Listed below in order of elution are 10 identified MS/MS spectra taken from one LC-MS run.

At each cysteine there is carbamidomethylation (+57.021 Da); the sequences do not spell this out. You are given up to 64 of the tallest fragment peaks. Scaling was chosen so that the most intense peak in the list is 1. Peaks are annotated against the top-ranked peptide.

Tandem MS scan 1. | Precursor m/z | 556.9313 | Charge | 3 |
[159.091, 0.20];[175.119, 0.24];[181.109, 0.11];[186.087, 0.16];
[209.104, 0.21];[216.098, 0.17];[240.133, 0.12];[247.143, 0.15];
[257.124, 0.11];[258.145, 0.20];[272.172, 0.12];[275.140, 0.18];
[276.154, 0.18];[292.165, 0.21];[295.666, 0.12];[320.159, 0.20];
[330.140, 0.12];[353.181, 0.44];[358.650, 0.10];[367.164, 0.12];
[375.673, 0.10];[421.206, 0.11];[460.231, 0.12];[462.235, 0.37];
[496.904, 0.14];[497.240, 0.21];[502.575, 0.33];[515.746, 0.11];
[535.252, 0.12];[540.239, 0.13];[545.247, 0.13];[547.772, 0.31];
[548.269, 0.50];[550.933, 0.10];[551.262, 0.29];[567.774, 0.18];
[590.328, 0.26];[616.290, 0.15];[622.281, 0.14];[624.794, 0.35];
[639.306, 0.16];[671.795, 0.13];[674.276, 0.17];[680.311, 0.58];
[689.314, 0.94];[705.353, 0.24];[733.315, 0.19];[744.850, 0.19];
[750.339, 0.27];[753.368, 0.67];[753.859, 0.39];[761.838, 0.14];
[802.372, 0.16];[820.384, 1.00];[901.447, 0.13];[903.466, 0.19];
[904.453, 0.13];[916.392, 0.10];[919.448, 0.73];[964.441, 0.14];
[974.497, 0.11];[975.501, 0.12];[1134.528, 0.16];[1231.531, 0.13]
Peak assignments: y(6) at 820.384 | y(11)^2 at 689.314 | y(7) at 919.448 | y(12)^2 at 753.368 | y(11)-H2O^2 at 680.311 | y(5)^2 at 353.181 | y(3) at 462.235 | y(10)^2 at 624.794 | y(12)^3 at 502.575 | parent-NH3^3 at 551.262 | b(6) at 750.339 | y(4) at 590.328 | y(5) at 705.353 | b(2) at 292.165 | y(2)-H2O at 258.145 | imm W at 159.091 | y(12)-NH3^2 at 744.850 | b(6)-NH3 at 733.315 | b(2)-NH3 at 275.140 | y(9)^2 at 567.774 | y(2) at 276.154 | int. SQ at 216.098 | y(6)-H2O at 802.372 | y(9) at 1134.528 | y(10)-NH3^2 at 616.290 | b(8) at 964.441 | b(5) at 622.281 | b(12)^2 at 761.838 | y(7)-H2O at 901.447 | b(9)^2 at 540.239 | y(7)^2 at 460.231 | b(6)-NH3^2 at 367.164 | int. NSQ at 330.140 | y(4)^2 at 295.666 | b(4) at 535.252 | b(3) at 421.206 | y(8)-NH3^2 at 515.746 | b(6)^2 at 375.673 | parent-H2O^3 at 550.933
Peptide: YKENSQVDDKWEK
Match confidence: firm, 99%
Formula: C73H109N19O26
Theoretical neutral mass: 1667.7791 Da
Residues whose order the peaks leave open: none

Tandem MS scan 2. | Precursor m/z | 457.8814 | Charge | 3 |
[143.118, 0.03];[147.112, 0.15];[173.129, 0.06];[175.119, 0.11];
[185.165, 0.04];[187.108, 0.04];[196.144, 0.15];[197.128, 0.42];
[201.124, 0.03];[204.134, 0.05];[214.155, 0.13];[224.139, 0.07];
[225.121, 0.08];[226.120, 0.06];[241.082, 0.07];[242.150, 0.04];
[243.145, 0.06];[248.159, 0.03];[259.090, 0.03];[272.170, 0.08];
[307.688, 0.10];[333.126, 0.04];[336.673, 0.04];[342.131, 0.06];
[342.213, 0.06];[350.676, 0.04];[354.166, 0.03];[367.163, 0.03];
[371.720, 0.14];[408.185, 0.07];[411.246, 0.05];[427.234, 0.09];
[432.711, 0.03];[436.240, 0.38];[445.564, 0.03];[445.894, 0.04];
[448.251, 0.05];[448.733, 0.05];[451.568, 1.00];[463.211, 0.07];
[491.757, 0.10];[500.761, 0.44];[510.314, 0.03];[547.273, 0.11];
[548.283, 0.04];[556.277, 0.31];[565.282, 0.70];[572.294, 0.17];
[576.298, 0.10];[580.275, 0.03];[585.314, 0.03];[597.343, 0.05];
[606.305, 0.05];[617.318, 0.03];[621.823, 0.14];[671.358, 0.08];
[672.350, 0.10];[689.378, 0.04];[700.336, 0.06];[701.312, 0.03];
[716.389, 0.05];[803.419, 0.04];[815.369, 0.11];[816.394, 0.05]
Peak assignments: y(1) at 147.112 | y(6)-NH3 at 672.350 | y(5) at 576.298 | y(4) at 463.211 | b(6)^2 at 342.131 | y(11)^2 at 606.305 | b(6)-H2O^2 at 333.126 | y(7) at 803.419 | y(6) at 689.378
Peptide: CPSSHNILDNSK
Match confidence: good, 90%
Formula: C55H90N18O21S
Theoretical neutral mass: 1370.6249 Da
Residues whose order the peaks leave open: P2-H5, D9-S11

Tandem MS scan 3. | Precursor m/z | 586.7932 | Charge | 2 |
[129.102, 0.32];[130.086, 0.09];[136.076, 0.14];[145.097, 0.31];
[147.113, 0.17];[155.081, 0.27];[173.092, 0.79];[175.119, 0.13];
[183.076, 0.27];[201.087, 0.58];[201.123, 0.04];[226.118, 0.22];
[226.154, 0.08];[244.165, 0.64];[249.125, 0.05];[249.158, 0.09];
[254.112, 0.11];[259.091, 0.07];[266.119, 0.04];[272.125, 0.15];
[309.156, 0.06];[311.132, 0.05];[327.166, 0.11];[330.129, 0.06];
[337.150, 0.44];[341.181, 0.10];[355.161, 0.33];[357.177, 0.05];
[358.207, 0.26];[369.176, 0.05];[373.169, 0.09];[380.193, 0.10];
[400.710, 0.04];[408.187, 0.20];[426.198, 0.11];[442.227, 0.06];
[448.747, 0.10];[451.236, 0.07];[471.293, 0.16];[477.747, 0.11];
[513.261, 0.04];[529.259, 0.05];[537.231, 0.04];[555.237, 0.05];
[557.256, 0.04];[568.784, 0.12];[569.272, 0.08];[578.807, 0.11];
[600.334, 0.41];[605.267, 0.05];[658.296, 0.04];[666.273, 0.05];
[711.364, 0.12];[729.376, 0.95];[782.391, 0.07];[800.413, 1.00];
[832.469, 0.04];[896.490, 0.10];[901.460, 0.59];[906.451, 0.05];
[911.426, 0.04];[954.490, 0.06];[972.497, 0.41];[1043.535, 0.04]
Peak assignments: y(7) at 800.413 | y(6) at 729.376 | a(2) at 173.092 | y(2) at 244.165 | y(8) at 901.460 | b(2) at 201.087 | y(9) at 972.497 | y(5) at 600.334 | b(4)-H2O at 355.161 | y(1)-H2O at 129.102 | b(2)-H2O at 183.076 | y(3) at 358.207 | y(1) at 147.113 | y(4) at 471.293 | b(3) at 272.125 | y(6)-H2O at 711.364 | b(3)-H2O at 254.112 | b(5)-H2O at 426.198 | y(9)-H2O^2 at 477.747 | y(3)-NH3 at 341.181 | b(4) at 373.169 | y(1)-NH3 at 130.086 | y(2)-H2O at 226.154 | int. EE at 259.091 | y(8)^2 at 451.236 | y(9)-H2O at 954.490 | int. AEE at 330.129 | y(8)-H2O^2 at 442.227 | b(6)-H2O at 555.237 | int. ELN at 357.177 | y(10) at 1043.535 | y(10)-H2O^2 at 513.261 | y(7)^2 at 400.710
Peptide: EAATAEELNPK
Match confidence: firm, 99%
Formula: C49H81N13O20
Theoretical neutral mass: 1171.5721 Da
Residues whose order the peaks leave open: none

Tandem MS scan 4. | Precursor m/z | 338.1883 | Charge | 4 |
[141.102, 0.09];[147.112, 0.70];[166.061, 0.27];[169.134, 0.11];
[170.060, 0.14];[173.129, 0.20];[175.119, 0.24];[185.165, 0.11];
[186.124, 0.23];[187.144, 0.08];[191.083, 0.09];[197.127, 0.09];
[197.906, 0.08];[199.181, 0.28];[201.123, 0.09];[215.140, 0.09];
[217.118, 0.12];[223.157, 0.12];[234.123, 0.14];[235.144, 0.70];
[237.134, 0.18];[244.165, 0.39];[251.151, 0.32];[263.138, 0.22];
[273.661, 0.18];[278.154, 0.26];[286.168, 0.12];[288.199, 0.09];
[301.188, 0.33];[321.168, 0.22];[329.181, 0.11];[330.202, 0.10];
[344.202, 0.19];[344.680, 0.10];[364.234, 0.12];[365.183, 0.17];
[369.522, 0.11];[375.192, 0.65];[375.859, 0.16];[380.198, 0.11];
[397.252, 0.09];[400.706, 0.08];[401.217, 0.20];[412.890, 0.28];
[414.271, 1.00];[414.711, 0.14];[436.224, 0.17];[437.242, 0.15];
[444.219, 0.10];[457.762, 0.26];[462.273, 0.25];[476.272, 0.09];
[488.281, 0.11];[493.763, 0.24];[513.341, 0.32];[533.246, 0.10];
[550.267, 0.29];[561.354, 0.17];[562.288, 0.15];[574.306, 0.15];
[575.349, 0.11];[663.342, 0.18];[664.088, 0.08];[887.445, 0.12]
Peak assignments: y(1) at 147.112 | y(10)^3 at 375.192 | y(5) at 550.267 | a(2) at 199.181 | y(11)^3 at 412.890 | y(2) at 278.154 | b(8)^2 at 457.762 | y(9)^2 at 493.763 | b(6)^2 at 344.202 | y(6) at 663.342 | y(3) at 365.183 | y(4) at 436.224 | y(10)^2 at 562.288 | b(3) at 364.234 | y(8) at 887.445 | y(8)^2 at 444.219 | y(5)-NH3 at 533.246 | y(7)^2 at 400.706
Peptide: LIHVSHLNASMK
Match confidence: firm, 99%
Formula: C59H100N18O16S
Theoretical neutral mass: 1348.7285 Da
Source protein: NADH dehydrogenase [ubiquinone] 1 alpha subcomplex subunit 9, mitochondrial (Ndufa9, G3GUK6)
Residues whose order the peaks leave open: none

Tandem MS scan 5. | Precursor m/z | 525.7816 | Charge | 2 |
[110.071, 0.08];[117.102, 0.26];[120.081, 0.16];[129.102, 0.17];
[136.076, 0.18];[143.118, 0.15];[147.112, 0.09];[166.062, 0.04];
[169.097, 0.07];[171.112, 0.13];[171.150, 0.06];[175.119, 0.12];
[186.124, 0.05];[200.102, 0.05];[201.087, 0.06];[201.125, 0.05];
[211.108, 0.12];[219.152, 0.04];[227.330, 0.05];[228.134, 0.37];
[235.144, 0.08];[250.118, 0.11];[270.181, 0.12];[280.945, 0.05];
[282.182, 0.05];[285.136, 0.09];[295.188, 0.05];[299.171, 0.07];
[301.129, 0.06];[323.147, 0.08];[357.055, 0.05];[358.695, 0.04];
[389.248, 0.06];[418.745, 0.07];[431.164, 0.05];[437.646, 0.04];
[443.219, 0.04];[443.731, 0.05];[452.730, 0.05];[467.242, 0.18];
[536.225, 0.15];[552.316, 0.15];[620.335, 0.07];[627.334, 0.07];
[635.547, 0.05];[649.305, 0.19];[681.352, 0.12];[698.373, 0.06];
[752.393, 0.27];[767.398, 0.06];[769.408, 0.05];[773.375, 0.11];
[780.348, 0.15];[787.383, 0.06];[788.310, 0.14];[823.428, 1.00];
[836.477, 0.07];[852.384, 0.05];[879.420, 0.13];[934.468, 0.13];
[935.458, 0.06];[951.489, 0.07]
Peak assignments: y(7) at 823.428 | b(2) at 228.134 | y(6) at 752.393 | imm Y at 136.076 | y(8)-H2O^2 at 467.242 | y(4) at 552.316 | y(8)-NH3 at 934.468 | y(5) at 681.352 | y(1) at 175.119 | b(2)-NH3 at 211.108 | y(8) at 951.489 | b(3) at 299.171 | int. AE at 201.087 | y(3) at 389.248 | int. QA at 200.102
Peptide: VQAAEYTLR
Match confidence: firm, 99%
Formula: C46H75N13O15
Theoretical neutral mass: 1049.5506 Da
Residues whose order the peaks leave open: T7-L8
Likely interfering peptide: AVVMISCNR/2 at m/z 525.26, with b(2) at 171.112 | b(3) at 270.181 | y(4) at 536.225 | y(5) at 649.305 | y(6) at 780.348 | y(7) at 879.420

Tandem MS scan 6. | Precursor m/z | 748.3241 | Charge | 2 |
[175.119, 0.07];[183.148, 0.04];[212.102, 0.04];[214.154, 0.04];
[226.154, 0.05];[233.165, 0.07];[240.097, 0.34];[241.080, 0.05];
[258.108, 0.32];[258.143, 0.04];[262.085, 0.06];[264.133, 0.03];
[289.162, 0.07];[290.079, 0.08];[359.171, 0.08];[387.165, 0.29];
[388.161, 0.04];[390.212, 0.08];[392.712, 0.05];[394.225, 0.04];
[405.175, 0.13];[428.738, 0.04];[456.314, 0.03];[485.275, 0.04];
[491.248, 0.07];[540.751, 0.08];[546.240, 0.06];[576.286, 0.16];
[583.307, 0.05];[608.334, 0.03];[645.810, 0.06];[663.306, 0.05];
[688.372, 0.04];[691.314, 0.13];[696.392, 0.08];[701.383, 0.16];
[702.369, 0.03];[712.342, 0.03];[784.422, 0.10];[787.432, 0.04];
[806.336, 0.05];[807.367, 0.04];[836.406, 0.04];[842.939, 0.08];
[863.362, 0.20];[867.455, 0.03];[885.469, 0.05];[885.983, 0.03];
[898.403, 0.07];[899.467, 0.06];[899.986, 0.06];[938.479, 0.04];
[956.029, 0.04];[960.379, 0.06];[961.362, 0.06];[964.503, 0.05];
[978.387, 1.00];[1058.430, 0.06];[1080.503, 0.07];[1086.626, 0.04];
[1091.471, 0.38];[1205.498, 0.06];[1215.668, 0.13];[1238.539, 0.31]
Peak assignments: y(8) at 978.387 | y(9) at 1091.471 | b(2)-H2O at 240.097 | b(2) at 258.108 | y(10) at 1238.539 | b(3)-H2O at 387.165 | y(7) at 863.362 | y(4) at 576.286 | b(3) at 405.175 | y(5) at 691.314 | y(3) at 390.212 | y(1) at 175.119 | y(2) at 289.162 | y(9)^2 at 546.240 | y(8)-NH3 at 961.362 | y(8)-H2O at 960.379 | b(2)-NH3 at 241.080 | y(6) at 806.336
Peptide: EQFLDGDDWTNR
Match confidence: firm, 99%
Formula: C64H90N18O24
Theoretical neutral mass: 1494.6375 Da
Residues whose order the peaks leave open: E1-Q2

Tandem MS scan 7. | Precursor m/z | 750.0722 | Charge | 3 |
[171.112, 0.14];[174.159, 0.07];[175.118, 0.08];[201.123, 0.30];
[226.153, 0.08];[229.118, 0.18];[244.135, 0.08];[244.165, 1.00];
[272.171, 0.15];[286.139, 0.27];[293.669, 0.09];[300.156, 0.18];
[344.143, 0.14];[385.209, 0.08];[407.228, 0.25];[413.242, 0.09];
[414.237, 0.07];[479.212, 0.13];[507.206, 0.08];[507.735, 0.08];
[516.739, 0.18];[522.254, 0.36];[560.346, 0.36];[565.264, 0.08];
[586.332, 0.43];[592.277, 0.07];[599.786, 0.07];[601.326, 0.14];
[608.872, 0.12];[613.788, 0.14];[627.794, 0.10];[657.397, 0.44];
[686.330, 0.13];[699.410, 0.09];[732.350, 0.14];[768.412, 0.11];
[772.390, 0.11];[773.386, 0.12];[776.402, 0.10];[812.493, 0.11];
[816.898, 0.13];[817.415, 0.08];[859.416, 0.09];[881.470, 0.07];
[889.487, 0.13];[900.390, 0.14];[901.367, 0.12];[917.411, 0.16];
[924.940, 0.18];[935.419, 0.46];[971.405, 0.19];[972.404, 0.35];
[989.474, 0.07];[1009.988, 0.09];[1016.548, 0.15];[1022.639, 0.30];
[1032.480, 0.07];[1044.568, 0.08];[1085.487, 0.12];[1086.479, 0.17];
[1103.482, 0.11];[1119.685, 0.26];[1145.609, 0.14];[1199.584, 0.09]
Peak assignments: b(10) at 935.419 | y(13)^2 at 657.397 | y(6) at 586.332 | y(11)^2 at 560.346 | y(10) at 1022.639 | y(11) at 1119.685 | b(11)^2 at 516.739 | b(10)-H2O at 917.411 | b(13)^2 at 613.788 | y(12)^2 at 608.872 | y(8) at 812.493 | y(6)^2 at 293.669 | y(7) at 699.410 | y(1) at 175.118 | b(12)^2 at 565.264 | b(11)-H2O^2 at 507.735 | b(11) at 1032.480
Peptide: SPSDPAHGSVPPPPLLIPAAATR
Match confidence: good, 90%
Formula: C101H162N28O30
Theoretical neutral mass: 2247.2012 Da
Residues whose order the peaks leave open: S1-V10, P14-L15, P18-T22

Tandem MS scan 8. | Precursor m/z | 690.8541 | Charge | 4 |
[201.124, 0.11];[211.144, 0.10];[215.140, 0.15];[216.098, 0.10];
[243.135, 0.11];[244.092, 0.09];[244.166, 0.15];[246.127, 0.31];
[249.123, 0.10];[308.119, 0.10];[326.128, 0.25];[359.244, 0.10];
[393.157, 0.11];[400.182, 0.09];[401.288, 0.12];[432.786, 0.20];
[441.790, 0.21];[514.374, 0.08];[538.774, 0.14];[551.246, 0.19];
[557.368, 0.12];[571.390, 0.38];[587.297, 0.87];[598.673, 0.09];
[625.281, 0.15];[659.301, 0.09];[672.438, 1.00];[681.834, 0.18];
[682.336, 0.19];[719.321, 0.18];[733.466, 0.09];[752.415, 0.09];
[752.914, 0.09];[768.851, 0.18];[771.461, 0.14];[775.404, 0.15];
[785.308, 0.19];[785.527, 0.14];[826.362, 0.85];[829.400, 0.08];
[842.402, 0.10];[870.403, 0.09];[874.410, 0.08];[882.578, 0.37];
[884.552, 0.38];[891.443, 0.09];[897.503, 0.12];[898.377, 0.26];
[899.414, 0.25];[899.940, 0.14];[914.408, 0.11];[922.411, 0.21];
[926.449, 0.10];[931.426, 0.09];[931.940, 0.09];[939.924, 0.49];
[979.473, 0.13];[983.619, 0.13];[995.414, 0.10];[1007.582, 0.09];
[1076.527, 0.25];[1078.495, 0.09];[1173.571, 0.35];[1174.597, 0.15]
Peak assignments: y(6) at 672.438 | b(14)^2 at 826.362 | b(16)^2 at 939.924 | y(5) at 571.390 | y(8) at 882.578 | b(3) at 326.128 | y(8)^2 at 441.790 | y(8)-H2O^2 at 432.786 | b(14)^3 at 551.246 | b(12)^2 at 719.321 | b(13)^2 at 768.851 | y(7) at 785.527 | y(3) at 401.288 | b(3)-H2O at 308.119 | b(17)^3 at 659.301 | b(16)-NH3^2 at 931.426 | y(4) at 514.374
Peptide: GMHPNKEEHETFVDINPLTGIILR
Match confidence: good, 90%
Formula: C122H194N34O37S
Theoretical neutral mass: 2759.4065 Da
Residues whose order the peaks leave open: G1-H3, P4-F12, I15-N16, I22-R24

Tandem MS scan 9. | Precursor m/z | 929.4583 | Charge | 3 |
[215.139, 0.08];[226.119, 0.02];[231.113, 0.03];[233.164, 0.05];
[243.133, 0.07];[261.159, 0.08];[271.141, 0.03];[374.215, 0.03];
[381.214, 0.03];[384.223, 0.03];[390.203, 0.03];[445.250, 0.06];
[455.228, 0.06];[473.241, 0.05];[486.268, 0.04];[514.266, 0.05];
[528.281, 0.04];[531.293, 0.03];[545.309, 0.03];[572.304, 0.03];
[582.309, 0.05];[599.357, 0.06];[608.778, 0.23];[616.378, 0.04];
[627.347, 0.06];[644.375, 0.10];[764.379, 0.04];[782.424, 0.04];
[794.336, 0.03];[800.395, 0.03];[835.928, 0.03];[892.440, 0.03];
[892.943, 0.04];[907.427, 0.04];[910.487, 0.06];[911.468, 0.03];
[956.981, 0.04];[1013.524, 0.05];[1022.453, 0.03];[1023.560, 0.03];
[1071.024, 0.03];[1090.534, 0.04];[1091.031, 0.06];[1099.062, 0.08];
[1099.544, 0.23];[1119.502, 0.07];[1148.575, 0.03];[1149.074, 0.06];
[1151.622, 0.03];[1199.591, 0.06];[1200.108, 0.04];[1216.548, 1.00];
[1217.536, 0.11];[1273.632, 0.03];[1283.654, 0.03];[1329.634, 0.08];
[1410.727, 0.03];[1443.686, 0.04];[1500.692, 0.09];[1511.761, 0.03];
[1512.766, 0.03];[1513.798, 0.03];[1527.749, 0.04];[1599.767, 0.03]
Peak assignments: b(10)-H2O at 1099.544 | a(2) at 215.139 | b(2) at 243.133 | y(20)-NH3^2+i at 1091.031 | y(21)^2+i at 1149.074 | y(4) at 445.250 | y(8) at 910.487 | y(5) at 582.309 | b(4)-H2O at 473.241 | y(16)^2+i at 892.943 | y(20)-NH3^2 at 1090.534 | y(7) at 782.424 | y(3) at 374.215 | int. AAQ at 271.141 | y(10) at 1151.622 | b(5)-H2O at 572.304 | y(16)^2 at 892.440 | b(3) at 390.203 | y(13)+i at 1512.766 | y(13) at 1511.761 | y(21)^2 at 1148.575 | y(9) at 1023.560 | y(12) at 1410.727
Peptide: ELFTVGDLQNSATQMQLQSLHAAQR
Match confidence: good, 90%
Formula: C118H192N36O40S
Theoretical neutral mass: 2785.3817 Da
Source protein: DNA excision repair protein ERCC-6-like (Ercc6l, G3I0H1)
Residues whose order the peaks leave open: E1-L2, V5-Q9, N10-A12, Q14-M15, S19-L20, A23-R25

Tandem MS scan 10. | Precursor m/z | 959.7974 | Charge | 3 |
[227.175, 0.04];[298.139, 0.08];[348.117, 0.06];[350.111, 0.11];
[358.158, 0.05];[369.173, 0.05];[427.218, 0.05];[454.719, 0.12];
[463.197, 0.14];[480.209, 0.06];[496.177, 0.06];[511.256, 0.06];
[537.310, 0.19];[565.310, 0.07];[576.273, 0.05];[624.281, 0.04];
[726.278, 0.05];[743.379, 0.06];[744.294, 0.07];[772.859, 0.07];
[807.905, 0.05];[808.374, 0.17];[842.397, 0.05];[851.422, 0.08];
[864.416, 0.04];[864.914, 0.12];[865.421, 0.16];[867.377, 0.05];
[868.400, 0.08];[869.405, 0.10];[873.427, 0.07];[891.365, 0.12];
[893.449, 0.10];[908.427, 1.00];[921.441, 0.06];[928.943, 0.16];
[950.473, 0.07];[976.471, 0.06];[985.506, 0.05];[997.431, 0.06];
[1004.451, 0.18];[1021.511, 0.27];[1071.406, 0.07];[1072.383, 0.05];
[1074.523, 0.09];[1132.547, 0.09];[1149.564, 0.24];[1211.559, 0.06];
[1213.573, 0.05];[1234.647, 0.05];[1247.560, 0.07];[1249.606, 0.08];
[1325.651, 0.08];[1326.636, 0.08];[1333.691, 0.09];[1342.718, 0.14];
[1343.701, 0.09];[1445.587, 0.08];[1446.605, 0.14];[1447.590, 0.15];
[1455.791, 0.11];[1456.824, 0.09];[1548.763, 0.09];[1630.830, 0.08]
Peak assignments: y(7) at 908.427 | y(8) at 1021.511 | y(9) at 1149.564 | b(8) at 1004.451 | b(14)^2 at 808.374 | b(16)^2 at 928.943 | b(15)^2+i at 865.421 | b(7) at 891.365 | y(7)^2 at 454.719 | b(15)^2 at 864.914 | y(11) at 1333.691 | b(9) at 1132.547 | y(14) at 1630.830 | int. PAE at 298.139 | b(10) at 1247.560 | b(13)^2 at 772.859 | y(4) at 565.310 | b(6) at 744.294 | y(15)^2 at 873.427 | y(8)^2 at 511.256 | b(4) at 496.177 | b(17)-H2O^2 at 976.471 | y(17)-NH3^2 at 985.506 | b(6)-H2O at 726.278 | b(10)^2 at 624.281 | y(15)-H2O^2 at 864.416
Peptide: DQHDTFFLKDPAEALQLPMDYVQR
Match confidence: firm, 99%
Formula: C129H193N33O40S
Theoretical neutral mass: 2876.3803 Da
Source protein: Phenylalanine--tRNA ligase alpha subunit (Farsa, G3HCX7)
Residues whose order the peaks leave open: D1-D4, T5-F6, P11-E13, P18-D20, Y21-R24

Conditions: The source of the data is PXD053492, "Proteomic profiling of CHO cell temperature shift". Species of origin: Cricetulus griseus. Recorded for this sample: strain: CHO-K1 (monoclonal antibody producing); material: cells; medium: SFM-II; treatment: 37 °C (no shift). Digestion of the proteins employed trypsin. Mass spectrometer Orbitrap Eclipse, fragmentation HCD.